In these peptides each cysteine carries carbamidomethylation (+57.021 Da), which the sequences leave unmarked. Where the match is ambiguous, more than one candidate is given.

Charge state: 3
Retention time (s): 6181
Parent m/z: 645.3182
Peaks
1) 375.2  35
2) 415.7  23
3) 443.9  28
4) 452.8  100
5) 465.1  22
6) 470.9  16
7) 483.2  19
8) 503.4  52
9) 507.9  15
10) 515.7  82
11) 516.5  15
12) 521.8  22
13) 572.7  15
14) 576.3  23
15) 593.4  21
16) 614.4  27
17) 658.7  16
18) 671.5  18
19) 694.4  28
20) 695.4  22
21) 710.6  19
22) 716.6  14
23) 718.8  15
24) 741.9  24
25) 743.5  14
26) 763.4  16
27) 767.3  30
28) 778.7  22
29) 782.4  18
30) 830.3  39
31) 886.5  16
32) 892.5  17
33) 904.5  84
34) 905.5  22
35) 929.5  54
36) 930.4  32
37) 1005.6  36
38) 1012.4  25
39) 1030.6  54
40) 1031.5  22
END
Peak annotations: 375.2 -> y_3; 593.4 -> y_5; 694.4 -> y_6; 904.5 -> y_8; 452.8 -> y_8++; 1005.6 -> y_9; 503.4 -> y_9++; 830.3 -> b_7; 929.5 -> b_8; 1030.6 -> b_9; 515.7 -> b_9++; 671.5 -> b_12++; 576.3 -> y_5-NH3; 1012.4 -> b_9-H2O; 905.5 -> y_8 isotope; 930.4 -> b_8 isotope; 1031.5 -> b_9 isotope
Rank 1: M(ox)SLDYGFVTPLTSMSIR (good, 90%)
Formula: C85H136N20O27S2
Matched intensity: 62%
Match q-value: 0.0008
Protein's organism: Homo sapiens
Measured neutral mass: 1932.933 Da
Peptide ends: one end was not made by the enzyme

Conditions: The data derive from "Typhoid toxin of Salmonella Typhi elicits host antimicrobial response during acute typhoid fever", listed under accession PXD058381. Derived from Homo sapiens. Plasma immunodepleted of 14 abundant proteins (MARS-14), acetone precipitated, S-Trap trypsin digestion; nanoLC (125 min gradient, C18) on Orbitrap Elite, label-free quantification with MaxQuant. Sample details: material: blood plasma, immunodepleted of 14 abundant proteins. Protein digestion was performed with trypsin. Precursors were fragmented using CID; instrument: LTQ Orbitrap Elite. Fragment masses are of low resolution, good to about 0.5 m/z.